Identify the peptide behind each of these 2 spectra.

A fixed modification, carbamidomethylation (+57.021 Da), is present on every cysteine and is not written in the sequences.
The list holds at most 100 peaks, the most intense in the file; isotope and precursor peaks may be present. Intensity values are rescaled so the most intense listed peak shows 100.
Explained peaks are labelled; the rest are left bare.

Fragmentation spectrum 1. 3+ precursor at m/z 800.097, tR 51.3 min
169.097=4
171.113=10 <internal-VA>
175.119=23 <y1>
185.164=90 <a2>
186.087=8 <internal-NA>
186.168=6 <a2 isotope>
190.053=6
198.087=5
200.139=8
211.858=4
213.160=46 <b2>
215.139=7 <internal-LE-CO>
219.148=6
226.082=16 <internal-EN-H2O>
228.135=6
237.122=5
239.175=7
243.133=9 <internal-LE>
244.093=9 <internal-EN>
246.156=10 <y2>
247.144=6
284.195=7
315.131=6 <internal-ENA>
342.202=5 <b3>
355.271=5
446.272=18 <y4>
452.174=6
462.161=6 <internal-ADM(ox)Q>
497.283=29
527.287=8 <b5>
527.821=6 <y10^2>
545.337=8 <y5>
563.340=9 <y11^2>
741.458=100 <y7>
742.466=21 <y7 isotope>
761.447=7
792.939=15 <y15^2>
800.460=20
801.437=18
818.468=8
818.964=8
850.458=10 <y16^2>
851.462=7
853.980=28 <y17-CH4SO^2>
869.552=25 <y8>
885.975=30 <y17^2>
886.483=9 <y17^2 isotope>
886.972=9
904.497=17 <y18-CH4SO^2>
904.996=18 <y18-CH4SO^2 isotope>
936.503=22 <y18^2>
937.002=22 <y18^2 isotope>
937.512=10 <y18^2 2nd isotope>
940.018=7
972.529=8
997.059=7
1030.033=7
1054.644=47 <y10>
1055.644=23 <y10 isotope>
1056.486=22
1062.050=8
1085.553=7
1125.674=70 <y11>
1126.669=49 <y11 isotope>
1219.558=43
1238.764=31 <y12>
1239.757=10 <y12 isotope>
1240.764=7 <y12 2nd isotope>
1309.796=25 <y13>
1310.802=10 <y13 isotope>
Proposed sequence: VLENATADM(ox)QAIAGQKPVVTVAR
Confidence in the match: 99%
Other candidates: none
Modifications: oxidation on M9; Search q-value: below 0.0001

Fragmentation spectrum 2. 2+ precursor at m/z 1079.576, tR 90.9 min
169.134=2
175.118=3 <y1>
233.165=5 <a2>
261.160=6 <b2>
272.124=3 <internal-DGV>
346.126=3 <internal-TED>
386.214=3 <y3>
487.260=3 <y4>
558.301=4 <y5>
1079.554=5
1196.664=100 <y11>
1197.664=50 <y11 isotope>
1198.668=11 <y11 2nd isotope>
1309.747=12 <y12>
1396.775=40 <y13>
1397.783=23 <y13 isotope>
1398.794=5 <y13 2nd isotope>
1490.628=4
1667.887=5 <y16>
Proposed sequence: IFTEDGVSIPVTVIEATPNR
Confidence in the match: 90%
Other candidates: none
Modifications: none; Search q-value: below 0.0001

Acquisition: Digestion of the proteins employed trypsin. Which instrument? Q Exactive.